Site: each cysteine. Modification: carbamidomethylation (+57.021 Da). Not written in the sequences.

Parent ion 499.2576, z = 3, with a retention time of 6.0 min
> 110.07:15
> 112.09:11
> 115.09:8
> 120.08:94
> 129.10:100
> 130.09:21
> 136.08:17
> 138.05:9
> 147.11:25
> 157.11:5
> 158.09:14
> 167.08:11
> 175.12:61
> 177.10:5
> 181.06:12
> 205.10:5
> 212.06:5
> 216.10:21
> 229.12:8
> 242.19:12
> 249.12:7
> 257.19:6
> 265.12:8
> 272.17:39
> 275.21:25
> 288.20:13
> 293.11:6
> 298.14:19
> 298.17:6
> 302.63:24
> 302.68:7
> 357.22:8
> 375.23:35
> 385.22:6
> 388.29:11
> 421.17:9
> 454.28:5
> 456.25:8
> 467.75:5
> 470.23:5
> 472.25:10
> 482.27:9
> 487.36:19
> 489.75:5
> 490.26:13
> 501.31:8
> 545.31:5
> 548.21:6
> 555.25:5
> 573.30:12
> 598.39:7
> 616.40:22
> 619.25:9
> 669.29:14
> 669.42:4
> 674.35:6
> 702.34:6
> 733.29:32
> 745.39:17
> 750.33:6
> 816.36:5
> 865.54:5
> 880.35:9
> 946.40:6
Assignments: 112.09: immonium R-NH3, 120.08: immonium F, 129.10: y1-H2O, 130.09: y1-NH3, 147.11: y1, 275.21: y2, 388.29: y3, 487.36: y4, 555.25: b5-CH4SO, 598.39: y5-H2O, 616.40: y5, 619.25: b5, 733.29: b7, 816.36: b8-CH4SO, 880.35: b8
Candidates, best first:
* AM[Oxidation]REDGGFEVIKK | leaning
* S[Formyl]M[Oxidation]REAGGFEVIKK | doubtful
Precursor neutral mass: 1494.751 Da

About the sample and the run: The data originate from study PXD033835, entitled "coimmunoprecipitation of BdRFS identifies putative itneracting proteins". Source organism: Brachypodium distachyon. Co-IP eluates run briefly on 12.5% SDS-PAGE, excised as single band, reduced, alkylated, in-gel trypsin digested; nanoLC on C18 PepMap 25 cm, 30 min gradient; Q Exactive HF-X top-15 DDA with HCD. Experimental condition: material: leaf; health: healthy; extract: co-immunoprecipitation eluate, in-gel trypsin digest. Peptides were produced with trypsin as the protease. The spectra were recorded with HCD fragmentation.